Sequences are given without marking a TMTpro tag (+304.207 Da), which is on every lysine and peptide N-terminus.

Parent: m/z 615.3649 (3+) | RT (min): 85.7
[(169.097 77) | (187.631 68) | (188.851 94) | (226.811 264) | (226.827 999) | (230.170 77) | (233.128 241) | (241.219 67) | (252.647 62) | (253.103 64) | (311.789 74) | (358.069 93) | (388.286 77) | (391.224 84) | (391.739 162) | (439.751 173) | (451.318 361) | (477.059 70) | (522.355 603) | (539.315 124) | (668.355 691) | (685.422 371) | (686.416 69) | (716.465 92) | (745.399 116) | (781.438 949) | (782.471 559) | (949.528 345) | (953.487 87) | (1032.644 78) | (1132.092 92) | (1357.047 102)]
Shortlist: {"SFELPALPYAK": "very high"}
Precursor mass error: -0.6 ppm
Observed mass: 1843.073 Da
Order not fixed by the main ion series: S1-F2, P5-A6
Ion assignments: 781.438 (b4+), 668.355 (b3+), 522.355 (y2+), 782.471 (y4+), 685.422 (y3+), 451.318 (y1+), 949.528 (b6+), 391.739 (y4++), 539.315 (b2+), 169.097 (int(PA))

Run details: Digestion protease: trypsin. Spectra were acquired on Orbitrap Fusion Lumos.